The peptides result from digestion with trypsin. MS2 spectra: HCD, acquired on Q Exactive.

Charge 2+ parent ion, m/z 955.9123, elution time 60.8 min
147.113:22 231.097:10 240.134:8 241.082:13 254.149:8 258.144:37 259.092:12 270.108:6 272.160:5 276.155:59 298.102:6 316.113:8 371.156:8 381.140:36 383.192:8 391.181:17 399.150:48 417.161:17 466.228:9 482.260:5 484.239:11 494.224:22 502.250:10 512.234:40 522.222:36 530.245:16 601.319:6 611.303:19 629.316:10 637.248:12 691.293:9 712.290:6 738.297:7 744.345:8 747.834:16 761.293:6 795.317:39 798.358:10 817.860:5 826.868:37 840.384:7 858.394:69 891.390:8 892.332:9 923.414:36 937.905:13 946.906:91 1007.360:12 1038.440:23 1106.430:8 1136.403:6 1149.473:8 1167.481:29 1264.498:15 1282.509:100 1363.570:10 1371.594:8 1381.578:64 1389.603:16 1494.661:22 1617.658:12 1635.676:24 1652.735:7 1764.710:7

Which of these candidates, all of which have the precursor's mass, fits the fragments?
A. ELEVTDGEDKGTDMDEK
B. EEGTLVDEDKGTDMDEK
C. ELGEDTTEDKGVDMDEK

B = EEGTLVDEDKGTDMDEK.

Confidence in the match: 99%
Matched peaks:
mz,ion
147.113,y1+
231.097,a2+
241.082,b2-H2O+
254.149,int(GTL-H2O)
258.144,y2-H2O+
259.092,b2+
272.160,int(GTL)
276.155,y2+
298.102,b3-H2O+
316.113,b3+
391.181,y3+
399.150,b4-H2O+
417.161,b4+
502.250,a5+
512.234,b5-H2O+
522.222,y4+
530.245,b5+
601.319,a6+
611.303,b6-H2O+
629.316,b6+
637.248,y5+
691.293,y12++
738.297,y6+
744.345,b7+
747.834,y13++
795.317,y7+
798.358,y14++
817.860,y15-H2O++
826.868,y15++
891.390,y16++
923.414,y8+
946.906,p-H2O++
1038.440,y9+
1149.473,y10-H2O+
1167.481,y10+
1264.498,y11-H2O+
1282.509,y11+
1363.570,y12-H2O+
1371.594,b13-H2O+
1381.578,y12+
1389.603,b13+
1494.661,y13+
1617.658,b15-H2O+
1635.676,b15+
1652.735,y15+
1764.710,b16+